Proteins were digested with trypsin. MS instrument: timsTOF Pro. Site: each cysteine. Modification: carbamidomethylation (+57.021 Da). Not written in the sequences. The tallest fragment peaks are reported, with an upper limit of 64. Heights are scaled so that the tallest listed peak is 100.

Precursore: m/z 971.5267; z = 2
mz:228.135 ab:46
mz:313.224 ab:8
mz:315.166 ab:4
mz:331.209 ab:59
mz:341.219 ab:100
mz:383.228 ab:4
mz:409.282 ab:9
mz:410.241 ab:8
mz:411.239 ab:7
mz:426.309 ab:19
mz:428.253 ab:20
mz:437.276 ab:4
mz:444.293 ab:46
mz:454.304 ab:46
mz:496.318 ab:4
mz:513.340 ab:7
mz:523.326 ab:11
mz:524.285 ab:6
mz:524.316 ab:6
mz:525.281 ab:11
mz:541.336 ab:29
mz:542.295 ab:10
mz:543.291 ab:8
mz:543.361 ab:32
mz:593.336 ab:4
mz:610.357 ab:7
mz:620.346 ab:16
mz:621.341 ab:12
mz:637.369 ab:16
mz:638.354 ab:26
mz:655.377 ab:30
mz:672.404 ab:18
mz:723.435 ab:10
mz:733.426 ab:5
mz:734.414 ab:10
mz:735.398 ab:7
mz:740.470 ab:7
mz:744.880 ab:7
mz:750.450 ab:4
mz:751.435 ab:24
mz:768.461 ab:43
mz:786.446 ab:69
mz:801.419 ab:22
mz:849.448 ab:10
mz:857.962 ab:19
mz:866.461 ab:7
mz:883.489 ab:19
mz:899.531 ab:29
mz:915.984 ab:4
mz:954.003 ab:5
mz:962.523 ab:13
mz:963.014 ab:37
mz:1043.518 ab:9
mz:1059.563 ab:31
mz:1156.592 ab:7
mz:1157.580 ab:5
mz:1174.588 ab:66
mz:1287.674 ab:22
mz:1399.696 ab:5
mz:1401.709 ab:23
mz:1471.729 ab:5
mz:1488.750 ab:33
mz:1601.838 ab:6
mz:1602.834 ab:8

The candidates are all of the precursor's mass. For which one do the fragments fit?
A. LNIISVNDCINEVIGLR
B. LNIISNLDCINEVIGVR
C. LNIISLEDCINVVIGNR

B; LNIISNLDCINEVIGVR. b and y ions matched to peaks: 10 for A, 24 for B and 10 for C.

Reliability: 99%
Ion assignments:
331.209 y3
444.293 y4
543.361 y5
672.404 y6
786.446 y7
899.531 y8
1059.563 y9
1174.588 y10
1287.674 y11
1401.709 y12
1488.750 y13
744.880 y13 2+
1601.838 y14
801.419 y14 2+
857.962 y15 2+
228.135 b2
341.219 b3
454.304 b4
541.336 b5
655.377 b6
768.461 b7
883.489 b8
1043.518 b9
1399.696 b12
1471.729 y13-NH3
849.448 y15-NH3 2+
437.276 b4-NH3
523.326 b5-H2O
637.369 b6-H2O
638.354 b6-NH3
750.450 b7-H2O
751.435 b7-NH3
866.461 b8-NH3
313.224 a3
426.309 a4
513.340 a5
740.470 a7
962.523 parent-H2O 2+
963.014 parent-NH3 2+
315.166 ISN internal
428.253 NIIS internal
1602.834 y14 isotope